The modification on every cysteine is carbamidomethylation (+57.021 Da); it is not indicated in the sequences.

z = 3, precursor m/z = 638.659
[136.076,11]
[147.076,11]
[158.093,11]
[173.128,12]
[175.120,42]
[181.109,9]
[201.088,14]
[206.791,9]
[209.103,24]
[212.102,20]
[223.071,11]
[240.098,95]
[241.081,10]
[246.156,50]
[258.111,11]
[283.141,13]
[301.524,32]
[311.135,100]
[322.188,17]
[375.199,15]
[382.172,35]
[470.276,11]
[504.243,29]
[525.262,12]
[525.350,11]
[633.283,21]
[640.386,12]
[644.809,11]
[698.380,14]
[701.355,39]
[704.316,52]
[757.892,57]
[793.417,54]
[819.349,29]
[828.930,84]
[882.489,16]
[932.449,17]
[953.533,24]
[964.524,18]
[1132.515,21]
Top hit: EQAALLRAELDAEEEAR [0.99]
PTMs: none; Chemical formula: C79H132N24O31; Calculated mass: 1912.9490 Da; Species: Streptomyces peucetius; Precursor neutral mass: 1912.955 Da
Fragment assignments:
[136.076,11] ?
[147.076,11] ?
[158.093,11] y1-NH3
[173.128,12] ?
[175.120,42] y1
[181.109,9] ?
[201.088,14] AE internal
[206.791,9] ?
[209.103,24] ?
[212.102,20] ?
[223.071,11] ?
[240.098,95] b2-H2O
[241.081,10] b2-NH3
[246.156,50] y2
[258.111,11] b2
[283.141,13] ?
[301.524,32] ?
[311.135,100] b3-H2O
[322.188,17] ?
[375.199,15] y3
[382.172,35] b4-H2O
[470.276,11] LRAE internal
[504.243,29] y4
[525.262,12] ?
[525.350,11] ?
[633.283,21] y5
[640.386,12] ?
[644.809,11] y11(2+)
[698.380,14] ?
[701.355,39] y12(2+)
[704.316,52] y6
[757.892,57] y13(2+)
[793.417,54] y14(2+)
[819.349,29] y7
[828.930,84] y15(2+)
[882.489,16] ?
[932.449,17] ?
[953.533,24] ?
[964.524,18] b9-H2O
[1132.515,21] y10

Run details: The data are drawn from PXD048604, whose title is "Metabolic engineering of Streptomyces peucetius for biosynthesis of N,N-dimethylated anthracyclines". In terms of species, the sample is from Streptomyces peucetius subsp. caesius. The protease here was trypsin. Fragmentation: HCD; instrument: Q Exactive HF.